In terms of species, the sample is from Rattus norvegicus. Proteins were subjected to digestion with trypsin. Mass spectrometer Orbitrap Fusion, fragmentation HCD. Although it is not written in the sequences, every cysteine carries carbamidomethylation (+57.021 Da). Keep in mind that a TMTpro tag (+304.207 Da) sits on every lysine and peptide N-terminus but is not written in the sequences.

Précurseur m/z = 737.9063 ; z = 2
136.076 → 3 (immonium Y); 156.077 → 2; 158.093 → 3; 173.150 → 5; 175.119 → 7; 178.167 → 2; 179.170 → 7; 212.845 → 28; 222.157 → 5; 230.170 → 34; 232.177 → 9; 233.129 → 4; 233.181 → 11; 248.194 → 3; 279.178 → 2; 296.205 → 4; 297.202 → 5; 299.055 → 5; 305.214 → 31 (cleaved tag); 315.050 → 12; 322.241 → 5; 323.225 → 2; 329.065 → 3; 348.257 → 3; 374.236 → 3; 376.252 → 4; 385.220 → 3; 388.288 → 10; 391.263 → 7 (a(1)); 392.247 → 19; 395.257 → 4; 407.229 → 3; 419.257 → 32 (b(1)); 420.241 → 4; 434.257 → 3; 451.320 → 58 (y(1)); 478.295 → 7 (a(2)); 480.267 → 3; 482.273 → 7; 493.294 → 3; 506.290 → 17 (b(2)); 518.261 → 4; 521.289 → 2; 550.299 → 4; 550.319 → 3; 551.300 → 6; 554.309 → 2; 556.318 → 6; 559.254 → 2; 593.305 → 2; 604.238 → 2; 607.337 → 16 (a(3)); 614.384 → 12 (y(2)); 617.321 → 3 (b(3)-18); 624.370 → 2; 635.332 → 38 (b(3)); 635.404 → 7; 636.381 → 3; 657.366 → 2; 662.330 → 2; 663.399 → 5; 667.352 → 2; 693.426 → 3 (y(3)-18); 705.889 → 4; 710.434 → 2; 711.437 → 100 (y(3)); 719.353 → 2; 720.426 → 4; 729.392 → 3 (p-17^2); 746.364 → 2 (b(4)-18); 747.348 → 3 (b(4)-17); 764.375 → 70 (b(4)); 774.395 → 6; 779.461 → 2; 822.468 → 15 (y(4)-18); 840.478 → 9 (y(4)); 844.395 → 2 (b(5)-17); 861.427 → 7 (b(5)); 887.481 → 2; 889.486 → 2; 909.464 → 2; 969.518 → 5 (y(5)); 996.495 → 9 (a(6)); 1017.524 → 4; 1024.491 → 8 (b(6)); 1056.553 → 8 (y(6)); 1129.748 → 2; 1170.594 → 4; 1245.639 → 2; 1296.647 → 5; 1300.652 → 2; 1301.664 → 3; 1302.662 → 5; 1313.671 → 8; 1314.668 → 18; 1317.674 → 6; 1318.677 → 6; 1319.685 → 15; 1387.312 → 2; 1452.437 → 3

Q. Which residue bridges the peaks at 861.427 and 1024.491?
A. Observed 163.064, residue mass 163.063, matched to tyrosine (Y).

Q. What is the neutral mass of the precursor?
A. The m/z less the proton mass (1.00728), all multiplied by 2, is 1473.798 Da.

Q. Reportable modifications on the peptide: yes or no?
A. None to report.

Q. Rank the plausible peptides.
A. NSEEPYK, probability 0.99

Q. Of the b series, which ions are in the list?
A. b1, b2, b3, b4, b5 and b6.

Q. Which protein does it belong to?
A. protein-tyrosine-phosphatase (Ptprd, A0ABK0LD14), residues 365 to 371.